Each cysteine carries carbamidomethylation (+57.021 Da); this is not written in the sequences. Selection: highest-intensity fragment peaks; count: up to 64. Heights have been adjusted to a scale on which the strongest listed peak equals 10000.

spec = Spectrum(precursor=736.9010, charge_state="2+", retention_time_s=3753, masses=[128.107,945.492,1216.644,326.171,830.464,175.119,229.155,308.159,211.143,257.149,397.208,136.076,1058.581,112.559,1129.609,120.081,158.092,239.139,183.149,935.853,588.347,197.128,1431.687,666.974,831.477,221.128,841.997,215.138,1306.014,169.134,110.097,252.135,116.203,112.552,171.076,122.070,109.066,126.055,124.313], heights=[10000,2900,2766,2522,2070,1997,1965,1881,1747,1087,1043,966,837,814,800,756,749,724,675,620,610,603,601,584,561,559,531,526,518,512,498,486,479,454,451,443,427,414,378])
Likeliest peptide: [+42.0106]-LTSALDELLQATR
Conf.: 0.99
Mods: acetylation on the N-terminus
Bond coverage: 7 of 12
Species: Homo sapiens
Neutral mass: 1471.787 Da
Fragment ions:
| m/z | ion |
|---|---|
| 175.119 | y(1) |
| 588.347 | y(5) |
| 830.464 | y(7) |
| 945.492 | y(8) |
| 1058.581 | y(9) |
| 1129.609 | y(10) |
| 1216.644 | y(11) |
| 257.149 | b(2) |
| 158.092 | y(1)-NH3 |
| 239.139 | b(2)-H2O |
| 326.171 | b(3)-H2O |
| 397.208 | b(4)-H2O |
| 128.107 | a(1) |
| 229.155 | a(2) |

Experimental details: Species: Homo sapiens. The sample: health: Merkel cell carcinoma; material: extracellular vesicles (exosomes) from cell culture; strain: MCC13. The protease used was trypsin. How were the ions fragmented? By HCD.